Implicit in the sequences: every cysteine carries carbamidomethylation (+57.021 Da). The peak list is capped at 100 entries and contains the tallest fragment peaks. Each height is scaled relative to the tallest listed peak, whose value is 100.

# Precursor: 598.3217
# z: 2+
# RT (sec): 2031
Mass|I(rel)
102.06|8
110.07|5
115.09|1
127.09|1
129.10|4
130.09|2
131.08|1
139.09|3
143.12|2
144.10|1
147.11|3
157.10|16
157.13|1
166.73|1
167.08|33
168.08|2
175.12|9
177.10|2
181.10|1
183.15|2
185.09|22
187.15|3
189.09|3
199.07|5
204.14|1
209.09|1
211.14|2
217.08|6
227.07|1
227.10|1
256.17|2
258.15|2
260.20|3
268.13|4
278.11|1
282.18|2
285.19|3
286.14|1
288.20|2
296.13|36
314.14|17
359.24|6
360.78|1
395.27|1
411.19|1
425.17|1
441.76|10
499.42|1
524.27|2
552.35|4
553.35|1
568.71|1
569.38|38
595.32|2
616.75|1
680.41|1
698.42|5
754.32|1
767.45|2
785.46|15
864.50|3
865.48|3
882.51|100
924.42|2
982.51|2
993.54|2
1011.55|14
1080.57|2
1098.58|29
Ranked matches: {"PSEPSEPIALR": "99%"}
PTMs: none
Chemical formula: C52H86N14O18
Calculated monoisotopic mass: 1194.6245 Da
Precursor error: +3.7 ppm
Explained intensity: 87%
Organism: Homo sapiens
Order not fixed by the main ion series: P7-I8
Interpreted peaks: 102.06: imm E, 157.10: a(2), 167.08: b(2)-H2O, 175.12: y(1), 183.15: internal-PI-CO, 185.09: b(2), 189.09: internal-SE-CO, 199.07: internal-SE-H2O, 209.09: internal-EP-H2O, 211.14: internal-PI, 217.08: internal-SE, 227.10: internal-EP, 282.18: internal-PIA, 285.19: y(5)++, 286.14: a(3), 288.20: y(2), 296.13: b(3)-H2O, 314.14: b(3), 359.24: y(3), 395.27: internal-PIAL, 411.19: b(4), 441.76: y(8)++, 524.27: internal-PSEPI, 552.35: y(5)-NH3, 569.38: y(5), 595.32: internal-PSEPIA, 680.41: y(6)-H2O, 698.42: y(6), 767.45: y(7)-H2O, 785.46: y(7), 864.50: y(8)-H2O, 865.48: y(8)-NH3, 882.51: y(8), 993.54: y(9)-H2O, 1011.55: y(9), 1080.57: y(10)-H2O, 1098.58: y(10)

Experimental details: This one is from Homo sapiens. The spectra were recorded with HCD fragmentation.